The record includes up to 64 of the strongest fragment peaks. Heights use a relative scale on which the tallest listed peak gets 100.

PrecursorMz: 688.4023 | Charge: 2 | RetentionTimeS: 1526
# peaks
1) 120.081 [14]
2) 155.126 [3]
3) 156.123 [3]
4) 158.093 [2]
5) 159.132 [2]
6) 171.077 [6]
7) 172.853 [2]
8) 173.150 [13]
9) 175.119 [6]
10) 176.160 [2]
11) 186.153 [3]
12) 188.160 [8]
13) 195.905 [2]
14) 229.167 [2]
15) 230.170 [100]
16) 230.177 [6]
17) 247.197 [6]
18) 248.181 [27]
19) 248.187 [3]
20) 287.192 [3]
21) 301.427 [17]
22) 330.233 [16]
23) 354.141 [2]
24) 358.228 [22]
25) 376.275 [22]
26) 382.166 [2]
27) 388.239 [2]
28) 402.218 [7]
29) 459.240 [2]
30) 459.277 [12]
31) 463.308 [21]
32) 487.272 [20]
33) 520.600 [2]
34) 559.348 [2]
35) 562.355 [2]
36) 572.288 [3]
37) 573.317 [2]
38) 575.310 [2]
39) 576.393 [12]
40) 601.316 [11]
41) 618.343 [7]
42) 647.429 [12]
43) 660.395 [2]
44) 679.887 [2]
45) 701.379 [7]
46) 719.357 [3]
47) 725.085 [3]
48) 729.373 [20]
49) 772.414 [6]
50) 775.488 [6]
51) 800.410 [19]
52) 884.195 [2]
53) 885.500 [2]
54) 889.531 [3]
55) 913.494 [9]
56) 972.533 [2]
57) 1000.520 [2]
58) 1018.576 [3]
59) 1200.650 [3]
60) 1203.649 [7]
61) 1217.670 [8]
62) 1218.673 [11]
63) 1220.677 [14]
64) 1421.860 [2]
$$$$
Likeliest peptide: [+229.1629]-QENQALSK[+229.1629]
Confidence in the match: 99%
PTMs: a TMT 6/10/11-plex tag on the N-terminus and a TMT 6/10/11-plex tag on K8
Monoisotopic mass: 1374.7873 Da
Precursor mass error: +2.0 ppm
Share of listed intensity explained: 61%
Backbone bonds with an ion: 7 of 7
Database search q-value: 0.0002
Protein match: Testis-specific gene 10 protein (Tsga10, Q6NY15)
Position in protein: 366-373
Neutral mass: 1374.790 Da
Order not shown by the fragments: none
Peak labels: whole tag at 230.17; a1 at 330.23; b1 at 358.23; y1 at 376.28; a2 at 459.28; y2 at 463.31; b2 at 487.27; a3 at 573.32; y3 at 576.39; b3 at 601.32; y4 at 647.43; precursor-NH3++ at 679.89; a4 at 701.38; b4 at 729.37; a5 at 772.41; y5 at 775.49; b5 at 800.41; a6 at 885.50; y6 at 889.53; b6 at 913.49; a7 at 972.53; b7 at 1000.52; y7 at 1018.58

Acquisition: Origin (species): Mus musculus. Sample conditions: run type: fraction series; material: hippocampus; time: 12 months of age; extract: RIPA-insoluble fraction (8 M urea, 2% SDS); tmt mix: wild type and N40K transgenic; fraction: 35. Digest: trypsin. The peptide ions were fragmented by HCD; the mass spectrometer was Q Exactive HF.